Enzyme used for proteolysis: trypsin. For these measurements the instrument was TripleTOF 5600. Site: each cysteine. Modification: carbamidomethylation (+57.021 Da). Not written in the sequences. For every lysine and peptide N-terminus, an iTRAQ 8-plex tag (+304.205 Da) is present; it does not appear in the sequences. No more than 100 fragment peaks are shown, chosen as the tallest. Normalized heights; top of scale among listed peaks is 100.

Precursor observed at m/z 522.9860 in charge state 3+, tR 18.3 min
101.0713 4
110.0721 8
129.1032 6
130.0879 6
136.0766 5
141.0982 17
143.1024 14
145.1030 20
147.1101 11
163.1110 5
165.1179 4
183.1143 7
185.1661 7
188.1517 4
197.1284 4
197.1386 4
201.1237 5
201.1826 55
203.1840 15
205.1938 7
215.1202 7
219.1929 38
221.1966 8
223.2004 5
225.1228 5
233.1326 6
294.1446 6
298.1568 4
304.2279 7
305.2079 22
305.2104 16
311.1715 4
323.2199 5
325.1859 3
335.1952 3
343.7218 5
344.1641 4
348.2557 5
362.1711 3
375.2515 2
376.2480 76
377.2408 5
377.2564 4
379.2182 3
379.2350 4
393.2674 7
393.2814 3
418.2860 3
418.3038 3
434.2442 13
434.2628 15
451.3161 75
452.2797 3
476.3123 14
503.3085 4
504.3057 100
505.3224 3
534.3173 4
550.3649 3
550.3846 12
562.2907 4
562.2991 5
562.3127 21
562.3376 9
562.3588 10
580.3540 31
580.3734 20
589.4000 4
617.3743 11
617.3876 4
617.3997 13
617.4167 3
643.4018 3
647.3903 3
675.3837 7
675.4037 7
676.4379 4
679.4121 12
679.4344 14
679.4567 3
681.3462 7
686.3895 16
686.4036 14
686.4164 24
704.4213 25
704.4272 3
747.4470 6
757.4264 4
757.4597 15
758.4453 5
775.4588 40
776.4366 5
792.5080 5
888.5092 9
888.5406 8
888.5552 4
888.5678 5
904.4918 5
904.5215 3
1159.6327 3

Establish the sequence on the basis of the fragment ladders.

Neutral precursor mass: 1565.936 Da, from m/z 522.9860 at charge 3+.

y ions, from the C-terminus, starting at water plus a proton (19.018):
y1 451.3161: +432.2983 = K(+304.21)
y2 580.3540: +129.0379 = E
y4 792.5080: +212.1540 = possibly L/I + V (order not shown)
End of the y ladder to MH+: 774.44 = a gap, left open

b ladder, starting at 1.007 for a proton, read from the N-terminus:
b1 376.2480: +375.2407 = A with the terminal +304.21
b2 504.3057: +128.0577 = Q
b3 617.3876: +113.0819 = L/I
b4 704.4272: +87.0396 = S
b5 775.4588: +71.0316 = A
b6 888.5406: +113.0818 = L/I
How far from the last b ion to MH+ minus water? 660.39 = a gap, left open

From b 888.5406, y 580.3540 and the neutral mass: 99.06 = V

AQISALVEK is the matched peptide, and its calculated mass is 1565.960 Da. Telling L from I takes more than these masses.

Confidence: high, 99%
Assignments:
| m/z | ion |
|---|---|
| 451.32 | y1 |
| 580.35 | y2 |
| 792.51 | y4 |
| 376.25 | b1 |
| 504.31 | b2 |
| 617.39 | b3 |
| 704.43 | b4 |
| 775.46 | b5 |
| 888.54 | b6 |
| 686.42 | b4-H2O |
| 348.26 | a1 |
| 476.31 | a2 |
| 589.40 | a3 |
| 101.07 | Q immonium |
| 305.21 | tag ion |